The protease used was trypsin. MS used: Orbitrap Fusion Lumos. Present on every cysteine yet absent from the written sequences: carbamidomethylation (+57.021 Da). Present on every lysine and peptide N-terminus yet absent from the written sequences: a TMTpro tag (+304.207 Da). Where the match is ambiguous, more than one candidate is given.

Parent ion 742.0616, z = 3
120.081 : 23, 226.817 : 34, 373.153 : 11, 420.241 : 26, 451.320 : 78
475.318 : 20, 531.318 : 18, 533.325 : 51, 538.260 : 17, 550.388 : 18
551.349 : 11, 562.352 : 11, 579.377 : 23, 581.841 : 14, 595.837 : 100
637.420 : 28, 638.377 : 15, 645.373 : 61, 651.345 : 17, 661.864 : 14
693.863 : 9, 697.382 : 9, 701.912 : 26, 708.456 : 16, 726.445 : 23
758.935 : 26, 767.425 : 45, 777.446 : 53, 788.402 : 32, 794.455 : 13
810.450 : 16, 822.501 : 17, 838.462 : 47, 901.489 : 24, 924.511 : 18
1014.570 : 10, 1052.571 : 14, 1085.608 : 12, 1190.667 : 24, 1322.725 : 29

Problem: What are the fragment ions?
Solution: y4+ (538.260); y5+ +I (651.345); y6+ +H (788.402); y7+ +L (901.489); y8+ +L (1014.570); y9+ +A (1085.608); y12++ +PGM(ox) (693.863); b2+ +GI (475.318); b3+ +Y (638.377); b4+ +E (767.425); b5+ +A (838.462); y12-CH4SO+ (1322.725); y12-CH4SO++ (661.864); internal-APGM(ox) (373.153)

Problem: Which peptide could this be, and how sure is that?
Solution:
- GIYEAPGM(ox)ALLHIAYER: very high, 99%